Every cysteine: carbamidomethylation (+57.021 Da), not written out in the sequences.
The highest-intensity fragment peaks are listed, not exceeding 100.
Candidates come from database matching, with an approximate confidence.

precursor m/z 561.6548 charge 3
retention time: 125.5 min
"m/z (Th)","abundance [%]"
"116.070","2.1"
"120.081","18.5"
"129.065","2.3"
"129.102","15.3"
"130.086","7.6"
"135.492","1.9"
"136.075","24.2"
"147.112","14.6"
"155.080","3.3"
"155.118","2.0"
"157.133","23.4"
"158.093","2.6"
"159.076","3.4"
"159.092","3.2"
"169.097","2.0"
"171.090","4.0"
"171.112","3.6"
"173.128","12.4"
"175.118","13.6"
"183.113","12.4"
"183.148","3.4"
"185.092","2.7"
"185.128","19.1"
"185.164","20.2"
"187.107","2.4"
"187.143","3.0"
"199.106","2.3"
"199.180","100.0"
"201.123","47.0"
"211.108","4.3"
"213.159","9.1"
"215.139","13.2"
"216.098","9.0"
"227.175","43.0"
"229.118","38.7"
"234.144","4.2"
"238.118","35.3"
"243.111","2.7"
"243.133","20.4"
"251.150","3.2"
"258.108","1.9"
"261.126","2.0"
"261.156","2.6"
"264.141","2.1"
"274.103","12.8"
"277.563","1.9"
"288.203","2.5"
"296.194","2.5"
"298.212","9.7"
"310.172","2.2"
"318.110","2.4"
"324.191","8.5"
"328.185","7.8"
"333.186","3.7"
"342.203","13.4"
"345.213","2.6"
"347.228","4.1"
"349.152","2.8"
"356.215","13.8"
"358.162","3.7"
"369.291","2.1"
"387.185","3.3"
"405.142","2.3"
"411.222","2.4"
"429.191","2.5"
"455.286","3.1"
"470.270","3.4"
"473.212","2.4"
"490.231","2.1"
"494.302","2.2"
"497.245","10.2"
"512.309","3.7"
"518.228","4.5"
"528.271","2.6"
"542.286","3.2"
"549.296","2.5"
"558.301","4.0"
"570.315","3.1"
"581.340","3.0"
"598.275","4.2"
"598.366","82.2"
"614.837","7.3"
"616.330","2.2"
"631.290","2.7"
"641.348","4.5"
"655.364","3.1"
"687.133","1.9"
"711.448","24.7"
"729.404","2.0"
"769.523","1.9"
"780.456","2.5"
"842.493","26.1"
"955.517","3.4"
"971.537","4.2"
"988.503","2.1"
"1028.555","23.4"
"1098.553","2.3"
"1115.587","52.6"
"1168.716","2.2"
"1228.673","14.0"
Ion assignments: y1 (147.112), y3 (345.213), y5 (598.366), y6 (711.448), y7 (842.493), y8 (971.537), y9 (1028.555), y10 (1115.587), y10^2 (558.301), y11 (1228.673), y11^2 (614.837), b2 (227.175), b3 (356.215), b4 (455.286), y1-18 (129.102), y1-17 (130.086), y2-17^2 (116.070), y3-17 (328.185), y5-17 (581.340), y6-18^2 (347.228), y10-17 (1098.553), y10-18^2 (549.296), y12-18^2 (655.364), a2 (199.180), internal PT-28 (171.112), internal LS-28 (173.128), internal LS-18 (183.113), internal VL-28 (185.164), internal PT (199.106), internal LS (201.123), internal EV-18 (211.108), internal VL (213.159), internal LE-28 (215.139), internal EV (229.118), internal LE (243.133), internal SGE (274.103), internal GEM (318.110), internal LEV-18 (324.191), internal LEV (342.203), internal LSGE (387.185), internal SGEM (405.142)
Possible identities:
1. LLEVLSGEMLPRPTK (prob. 0.99)
Modified residues: none; Chemical formula: C75H131N19O22S; Intensity explained: 70%; Backbone bonds with an ion: 11 of 14; Species: Mus musculus; Measured neutral mass: 1681.943 Da

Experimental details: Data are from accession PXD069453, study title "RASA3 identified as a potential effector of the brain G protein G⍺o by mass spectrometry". Species of origin: Mus musculus. Sample details: material: whole brain lysate immunoprecipitate; treatment: anti-Gαo IP, GTPγS; dose: 100 µM nucleotide; extract: gel plug in-gel tryptic digest. The enzyme used for digestion was trypsin. Setup: Q Exactive Plus, HCD.